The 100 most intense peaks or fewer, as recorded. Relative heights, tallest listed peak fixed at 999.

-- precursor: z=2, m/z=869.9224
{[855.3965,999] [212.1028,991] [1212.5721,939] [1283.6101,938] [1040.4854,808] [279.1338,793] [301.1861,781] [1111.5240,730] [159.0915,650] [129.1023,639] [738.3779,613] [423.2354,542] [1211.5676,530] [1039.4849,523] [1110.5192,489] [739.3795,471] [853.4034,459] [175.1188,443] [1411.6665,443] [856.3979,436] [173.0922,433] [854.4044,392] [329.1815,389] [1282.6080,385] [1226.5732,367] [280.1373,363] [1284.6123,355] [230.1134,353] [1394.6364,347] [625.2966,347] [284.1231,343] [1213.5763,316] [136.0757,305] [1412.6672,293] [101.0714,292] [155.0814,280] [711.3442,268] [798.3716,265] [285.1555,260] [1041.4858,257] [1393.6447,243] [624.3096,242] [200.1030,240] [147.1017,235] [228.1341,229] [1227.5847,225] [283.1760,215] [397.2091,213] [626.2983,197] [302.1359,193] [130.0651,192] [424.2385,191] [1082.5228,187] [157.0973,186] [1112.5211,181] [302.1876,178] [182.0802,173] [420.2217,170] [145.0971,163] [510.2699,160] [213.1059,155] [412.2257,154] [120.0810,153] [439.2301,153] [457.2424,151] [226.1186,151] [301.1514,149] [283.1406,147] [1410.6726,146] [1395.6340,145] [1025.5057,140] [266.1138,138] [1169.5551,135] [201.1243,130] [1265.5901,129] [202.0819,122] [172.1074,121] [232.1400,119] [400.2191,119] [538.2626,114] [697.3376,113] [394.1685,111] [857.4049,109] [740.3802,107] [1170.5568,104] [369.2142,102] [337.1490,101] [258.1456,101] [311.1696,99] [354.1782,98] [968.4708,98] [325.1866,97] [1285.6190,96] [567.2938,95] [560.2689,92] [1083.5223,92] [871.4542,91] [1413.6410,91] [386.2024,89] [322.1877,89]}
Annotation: y1 = 175.1188; y2 = 322.1877; y3 = 423.2354; y4 = 538.2626; y5 = 625.2966; y6 = 738.3779; y7 = 853.4034; y8 = 1039.4849; y9 = 1110.5192; y10 = 1211.5676; y11 = 1282.6080; y12 = 1410.6726; b2 = 173.0922; b3 = 230.1134; b4 = 329.1815; b5 = 457.2424; y11-NH3 = 1265.5901; y12-NH3 = 1393.6447; b2-H2O = 155.0814; b3-H2O = 212.1028; b4-H2O = 311.1696; b5-H2O = 439.2301; b6-H2O = 510.2699; a2 = 145.0971; a4 = 301.1861; internal TGV = 258.1456; internal QAT-H2O = 283.1406; internal GVQ = 285.1555; internal QAT = 301.1514; internal TGVQ = 386.2024; internal VQAT = 400.2191; Q immonium = 101.0714; F immonium = 120.0810; W immonium = 159.0915; b3-H2O+i = 213.1059; a4+i = 302.1876; y3+i = 424.2385; y5+i = 626.2983; y6+i = 739.3795; y6+2i = 740.3802; y7+i = 854.4044; y12-NH3+i = 1394.6364; y12-NH3+2i = 1395.6340
Candidate: ATGVQATAWDISDTFR
Posterior probability: 99%
Chemical formula: C76H115N21O26 | Monoisotopic mass: 1737.8322 Da | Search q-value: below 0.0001 | From protein: Dynein axonemal intermediate chain 4 (BOP5, Q5XPS1)

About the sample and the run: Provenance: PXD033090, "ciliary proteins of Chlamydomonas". Taxonomy: Chlamydomonas reinhardtii. Sample conditions: strain: 21gr (CC-1690, mt+); genotype: wild type; material: cilia. Peptides were generated by digestion with trypsin. MS2 spectra: HCD, acquired on Q Exactive HF.